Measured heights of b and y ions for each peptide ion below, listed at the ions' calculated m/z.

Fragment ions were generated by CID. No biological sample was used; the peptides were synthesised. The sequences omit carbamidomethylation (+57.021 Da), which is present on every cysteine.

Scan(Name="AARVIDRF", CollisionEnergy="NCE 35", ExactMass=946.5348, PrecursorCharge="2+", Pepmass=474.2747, mass_to_charge=[143.08, 166.09, 256.17, 299.18, 313.68, 322.19, 325.19, 391.74, 398.25, 403.24, 437.21, 438.76, 511.34, 550.30, 626.36, 649.37, 782.46, 805.47, 876.51], h=[13, 63, 5, 82, 3, 745, 3, 385, 33, 59, 63, 26, 108, 129, 1000, 213, 9, 1, 1], ion=["b2", "y1", "b5(2+)", "b3", "b6(2+)", "y2", "y5(2+)", "b7(2+)", "b4", "y6(2+)", "y3", "y7(2+)", "b5", "y4", "b6", "y5", "b7", "y6", "y7"])

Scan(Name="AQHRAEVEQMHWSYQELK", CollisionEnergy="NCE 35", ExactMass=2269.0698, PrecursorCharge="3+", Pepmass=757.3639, mass_to_charge=[247.14, 259.15, 260.20, 337.16, 347.17, 384.20, 389.24, 396.71, 461.23, 477.24, 493.26, 517.30, 525.26, 545.77, 564.30, 590.78, 611.29, 659.31, 675.32, 680.36, 693.34, 767.39, 789.37, 792.41, 795.87, 853.90, 877.40, 921.45, 941.43, 953.47, 967.46, 1005.95, 1035.99, 1049.51, 1062.49, 1090.53, 1180.55, 1221.57, 1317.61, 1349.63, 1478.67, 1503.69], h=[3, 7, 121, 7, 27, 11, 43, 44, 38, 16, 25, 57, 235, 138, 23, 145, 79, 422, 62, 109, 195, 206, 60, 55, 100, 24, 67, 148, 214, 442, 23, 1000, 34, 176, 348, 211, 286, 47, 45, 15, 4, 6], ion=["b4(2+)", "y4(2+)", "y2", "b3", "b6(2+)", "y6(2+)", "y3", "b7(2+)", "b8(2+)", "y7(2+)", "b4", "y4", "b9(2+)", "y8(2+)", "b5", "b10(2+)", "y9(2+)", "b11(2+)", "y10(2+)", "y5", "b6", "y6", "y12(2+)", "b7", "b13(2+)", "y13(2+)", "b14(2+)", "b8", "b15(2+)", "y7", "y15(2+)", "b16(2+)", "y16(2+)", "b9", "b17(2+)", "y8", "b10", "y9", "b11", "y10", "y11", "b12"])

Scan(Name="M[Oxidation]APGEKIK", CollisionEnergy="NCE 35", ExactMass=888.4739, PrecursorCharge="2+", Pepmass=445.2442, mass_to_charge=[147.11, 219.08, 260.20, 287.68, 316.13, 336.21, 373.15, 388.29, 502.20, 517.33, 574.36, 671.41, 742.45, 743.38], h=[70, 225, 100, 21, 44, 107, 21, 132, 96, 65, 152, 1000, 407, 183], ion=["y1", "b2", "y2", "y5(2+)", "b3", "y6(2+)", "b4", "y3", "b5", "y4", "y5", "y6", "y7", "b7"])

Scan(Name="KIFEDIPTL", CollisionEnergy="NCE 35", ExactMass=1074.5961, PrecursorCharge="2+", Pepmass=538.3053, mass_to_charge=[233.15, 242.19, 330.20, 373.71, 389.25, 422.23, 443.29, 472.76, 518.30, 558.31, 633.32, 687.36, 746.41, 834.42, 843.46, 944.51, 947.51], h=[42, 15, 750, 2, 34, 29, 80, 84, 35, 17, 97, 24, 1000, 30, 36, 147, 1], ion=["y2", "b2", "y3", "b6(2+)", "b3", "b7(2+)", "y4", "b8(2+)", "b4", "y5", "b5", "y6", "b6", "y7", "b7", "b8", "y8"])

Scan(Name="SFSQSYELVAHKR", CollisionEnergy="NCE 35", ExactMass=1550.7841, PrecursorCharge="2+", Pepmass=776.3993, mass_to_charge=[235.11, 303.21, 322.14, 362.23, 426.76, 440.27, 450.20, 508.29, 511.31, 537.23, 551.80, 610.38, 615.83, 625.30, 659.35, 689.34, 700.29, 723.46, 732.88, 829.34, 852.51, 942.42, 1015.57, 1041.49, 1102.60, 1112.53, 1230.66, 1249.58, 1317.69, 1377.68], h=[53, 152, 35, 32, 16, 334, 32, 55, 1000, 54, 109, 480, 77, 8, 888, 30, 33, 567, 267, 47, 537, 94, 484, 97, 554, 38, 61, 144, 123, 268], ion=["b2", "y2", "b3", "y6(2+)", "y7(2+)", "y3", "b4", "y8(2+)", "y4", "b5", "y9(2+)", "y5", "y10(2+)", "b11(2+)", "y11(2+)", "b12(2+)", "b6", "y6", "y12(2+)", "b7", "y7", "b8", "y8", "b9", "y9", "b10", "y10", "b11", "y11", "b12"])

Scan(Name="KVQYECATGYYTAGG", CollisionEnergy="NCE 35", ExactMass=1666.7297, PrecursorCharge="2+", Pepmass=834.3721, mass_to_charge=[305.15, 356.23, 440.21, 468.21, 519.24, 519.29, 631.27, 648.34, 682.30, 688.29, 732.83, 768.35, 789.34, 796.86, 808.37, 860.38, 879.40, 980.45, 1020.41, 1037.47, 1149.45, 1200.54, 1312.52, 1363.60, 1440.57, 1464.65, 1535.68, 1539.64], h=[142, 67, 61, 400, 137, 137, 211, 338, 163, 327, 613, 1000, 270, 598, 163, 97, 258, 451, 256, 142, 95, 795, 91, 492, 35, 197, 6, 4], ion=["y4", "b3", "b7(2+)", "y5", "b9(2+)", "b4", "y6", "b5", "b11(2+)", "y7", "b12(2+)", "b13(2+)", "y8", "b14(2+)", "b6", "y9", "b7", "b8", "y10", "b9", "y11", "b10", "y12", "b11", "y13", "b12", "b13", "y14"])

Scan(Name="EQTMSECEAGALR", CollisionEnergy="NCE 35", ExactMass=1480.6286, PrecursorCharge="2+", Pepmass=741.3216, mass_to_charge=[258.11, 288.20, 359.16, 359.24, 416.26, 453.21, 487.30, 490.20, 496.73, 562.25, 577.23, 612.77, 616.34, 676.80, 706.27, 776.37, 866.30, 905.41, 992.45, 995.34, 1066.38, 1123.40, 1123.49, 1194.44, 1224.53, 1307.52, 1352.59], h=[33, 146, 115, 115, 366, 5, 262, 33, 12, 46, 43, 129, 176, 19, 53, 512, 21, 369, 1000, 33, 52, 183, 183, 41, 250, 56, 2], ion=["b2", "y2", "b3", "y3", "y4", "y8(2+)", "y5", "b4", "y9(2+)", "y10(2+)", "b5", "y11(2+)", "y6", "y12(2+)", "b6", "y7", "b7", "y8", "y9", "b8", "b9", "b10", "y10", "b11", "y11", "b12", "y12"])

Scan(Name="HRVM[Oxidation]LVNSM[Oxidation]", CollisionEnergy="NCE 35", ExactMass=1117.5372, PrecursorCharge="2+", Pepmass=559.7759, mass_to_charge=[166.05, 253.09, 270.64, 294.17, 327.18, 367.13, 376.72, 393.24, 433.74, 466.20, 477.25, 491.25, 540.27], h=[225, 379, 11, 239, 36, 433, 58, 145, 294, 189, 1000, 13, 252], ion=["y1", "y2", "b4(2+)", "b2", "b5(2+)", "y3", "b6(2+)", "b3", "b7(2+)", "y4", "b8(2+)", "y8(2+)", "b4"])

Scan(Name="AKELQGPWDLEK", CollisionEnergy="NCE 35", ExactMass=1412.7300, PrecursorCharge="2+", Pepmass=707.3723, mass_to_charge=[200.14, 276.16, 314.18, 329.18, 389.24, 394.20, 442.27, 486.74, 504.27, 513.26, 543.28, 570.32, 607.81, 627.35, 634.32, 671.85, 690.35, 724.40, 787.40, 844.42, 910.48, 972.48, 1025.51, 1085.56, 1138.59, 1214.61, 1267.63, 1342.70], h=[14, 32, 3, 94, 176, 2, 100, 8, 85, 12, 2, 172, 6, 64, 15, 99, 40, 5, 207, 1000, 49, 162, 266, 334, 82, 414, 172, 1], ion=["b2", "y2", "b6(2+)", "b3", "y3", "y6(2+)", "b4", "y8(2+)", "y4", "b9(2+)", "y9(2+)", "b5", "y10(2+)", "b6", "b11(2+)", "y11(2+)", "y5", "b7", "y6", "y7", "b8", "y8", "b9", "y9", "b10", "y10", "b11", "y11"])

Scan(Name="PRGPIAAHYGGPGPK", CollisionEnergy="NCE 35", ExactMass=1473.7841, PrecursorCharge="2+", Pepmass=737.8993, mass_to_charge=[244.17, 254.16, 301.19, 311.18, 332.20, 338.18, 398.24, 400.73, 406.71, 408.24, 442.22, 455.26, 482.26, 510.77, 512.28, 521.32, 539.28, 582.81, 592.36, 611.32, 616.32, 663.39, 664.85, 675.35, 689.37, 800.45, 812.40, 883.44, 954.48, 963.52, 1020.54, 1067.56, 1077.56, 1164.62, 1174.61, 1221.64, 1231.63, 1328.69, 1377.74], h=[143, 294, 124, 56, 14, 6, 558, 35, 12, 23, 15, 334, 71, 57, 871, 263, 256, 61, 325, 144, 468, 615, 453, 1000, 205, 831, 579, 440, 408, 705, 520, 29, 930, 200, 37, 910, 295, 46, 3], ion=["y2", "b2", "y3", "b3", "b7(2+)", "y7(2+)", "y4", "b8(2+)", "y8(2+)", "b4", "y9(2+)", "y5", "b9(2+)", "b10(2+)", "y6", "b5", "b11(2+)", "y12(2+)", "b6", "y13(2+)", "b13(2+)", "b7", "b14(2+)", "y7", "y14(2+)", "b8", "y8", "y9", "y10", "b9", "b10", "y11", "b11", "y12", "b12", "y13", "b13", "b14", "y14"])

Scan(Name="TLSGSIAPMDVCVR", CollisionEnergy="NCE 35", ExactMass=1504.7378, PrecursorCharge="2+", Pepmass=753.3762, mass_to_charge=[215.14, 274.19, 302.17, 359.19, 434.22, 438.71, 446.22, 474.23, 530.77, 533.29, 559.31, 574.28, 602.79, 630.35, 646.31, 648.31, 702.85, 727.40, 779.35, 858.44, 876.41, 947.44, 973.47, 1060.53, 1072.53, 1147.56, 1204.58, 1232.56, 1291.61, 1331.63], h=[2, 9, 12, 5, 47, 8, 18, 8, 8, 73, 84, 4, 30, 158, 142, 36, 15, 8, 13, 18, 1000, 653, 69, 115, 21, 30, 33, 9, 53, 25], ion=["b2", "y2", "b3", "b4", "y3", "y7(2+)", "b5", "y8(2+)", "y9(2+)", "y4", "b6", "y10(2+)", "y11(2+)", "b7", "y12(2+)", "y5", "y13(2+)", "b8", "y6", "b9", "y7", "y8", "b10", "y9", "b11", "y10", "y11", "b12", "y12", "b13"])

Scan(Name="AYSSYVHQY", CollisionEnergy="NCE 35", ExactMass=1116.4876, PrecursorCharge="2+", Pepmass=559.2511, mass_to_charge=[182.08, 235.11, 273.64, 310.14, 322.14, 355.17, 404.68, 409.17, 442.20, 447.20, 468.71, 523.73, 546.27, 572.24, 671.30, 709.33, 796.36, 808.36, 883.39, 936.42, 1046.46], h=[17, 281, 1, 28, 117, 8, 1, 30, 75, 341, 19, 45, 393, 126, 156, 161, 231, 31, 1000, 40, 2], ion=["y1", "b2", "y4(2+)", "y2", "b3", "y5(2+)", "b7(2+)", "b4", "y7(2+)", "y3", "b8(2+)", "y8(2+)", "y4", "b5", "b6", "y5", "y6", "b7", "y7", "b8", "y8"])

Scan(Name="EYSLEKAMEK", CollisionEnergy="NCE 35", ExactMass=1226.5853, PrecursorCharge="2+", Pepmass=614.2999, mass_to_charge=[276.16, 293.11, 368.19, 380.15, 407.20, 411.21, 424.73, 468.25, 478.23, 493.23, 541.25, 549.78, 606.33, 622.27, 735.37, 750.37, 821.40, 848.45, 935.49, 952.44, 1081.49, 1098.55], h=[76, 57, 48, 53, 549, 38, 87, 774, 259, 107, 152, 920, 1000, 45, 422, 44, 277, 230, 676, 143, 281, 36], ion=["y2", "b2", "y6(2+)", "b3", "y3", "b7(2+)", "y7(2+)", "y8(2+)", "y4", "b4", "b9(2+)", "y9(2+)", "y5", "b5", "y6", "b6", "b7", "y7", "y8", "b8", "b9", "y9"])